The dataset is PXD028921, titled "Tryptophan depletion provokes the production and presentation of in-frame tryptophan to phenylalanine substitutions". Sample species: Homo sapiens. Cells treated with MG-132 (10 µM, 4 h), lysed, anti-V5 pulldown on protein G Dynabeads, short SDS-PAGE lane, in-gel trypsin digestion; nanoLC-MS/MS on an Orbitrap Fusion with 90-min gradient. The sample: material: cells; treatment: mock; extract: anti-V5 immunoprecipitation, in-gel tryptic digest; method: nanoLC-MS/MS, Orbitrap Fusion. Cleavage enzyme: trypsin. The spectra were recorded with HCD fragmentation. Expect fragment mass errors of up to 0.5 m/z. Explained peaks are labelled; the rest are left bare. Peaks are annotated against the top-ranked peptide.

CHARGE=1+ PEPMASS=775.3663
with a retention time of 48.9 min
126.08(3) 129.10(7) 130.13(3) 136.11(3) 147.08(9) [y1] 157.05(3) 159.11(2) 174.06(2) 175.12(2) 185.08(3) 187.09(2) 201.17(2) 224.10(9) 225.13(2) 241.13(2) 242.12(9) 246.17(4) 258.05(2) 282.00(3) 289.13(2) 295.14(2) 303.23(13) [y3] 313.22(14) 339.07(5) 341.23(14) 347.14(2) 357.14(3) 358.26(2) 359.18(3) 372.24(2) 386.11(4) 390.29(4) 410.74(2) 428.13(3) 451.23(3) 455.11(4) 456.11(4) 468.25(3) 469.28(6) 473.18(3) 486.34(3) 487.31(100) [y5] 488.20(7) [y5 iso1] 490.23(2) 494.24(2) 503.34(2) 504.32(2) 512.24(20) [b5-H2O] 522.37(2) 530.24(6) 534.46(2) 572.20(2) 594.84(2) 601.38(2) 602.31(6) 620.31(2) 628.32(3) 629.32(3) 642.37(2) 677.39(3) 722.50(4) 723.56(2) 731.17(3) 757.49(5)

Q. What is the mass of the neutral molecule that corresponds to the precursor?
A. The neutral mass is 774.359 Da, from (m/z − 1.00728) × 1.

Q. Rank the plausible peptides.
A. (+42.01)-MDPSGVK
Conf.: 0.99

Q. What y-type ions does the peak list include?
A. y1, y3 and y5.

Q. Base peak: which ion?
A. For m/z 487.31, the assignment is y5: the last 5 residues (PSGVK), charge 1+.

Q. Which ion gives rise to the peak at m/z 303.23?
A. m/z: 303.23 | Ion: y3 | Description: the last 3 residues (GVK), charge 1+

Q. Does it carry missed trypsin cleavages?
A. Count: 0.